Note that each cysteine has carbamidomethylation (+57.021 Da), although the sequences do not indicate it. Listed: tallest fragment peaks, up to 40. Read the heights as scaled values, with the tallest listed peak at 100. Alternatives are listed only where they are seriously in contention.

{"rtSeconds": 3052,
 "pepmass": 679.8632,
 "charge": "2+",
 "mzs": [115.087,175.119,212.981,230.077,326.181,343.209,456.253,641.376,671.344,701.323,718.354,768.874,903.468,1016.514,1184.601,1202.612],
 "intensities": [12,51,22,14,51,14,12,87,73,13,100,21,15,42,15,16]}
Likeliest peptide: RGLEFDQVAPAR
Confidence: 90%
Chemical formula: C59H95N19O18
Theoretical neutral mass: 1357.7102 Da
Bond coverage: 5 of 11
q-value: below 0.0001
Measured neutral mass: 1357.712 Da
Assigned peaks:
| m/z | ion |
|---|---|
| 175.119 | y1 |
| 326.181 | y3-NH3 |
| 343.209 | y3 |
| 456.253 | b4 |
| 641.376 | y6 |
| 671.344 | p-NH3++ |
| 701.323 | b6-NH3 |
| 718.354 | b6 |
| 903.468 | y8 |
| 1016.514 | b9 |
| 1184.601 | b11 |
| 1202.612 | y11 |

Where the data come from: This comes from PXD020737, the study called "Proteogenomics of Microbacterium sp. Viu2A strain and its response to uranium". Sample origin: Microbacterium sp. Sample details: strain: Viu2A. Peptides were generated by digestion with trypsin. The data come from Q Exactive HF.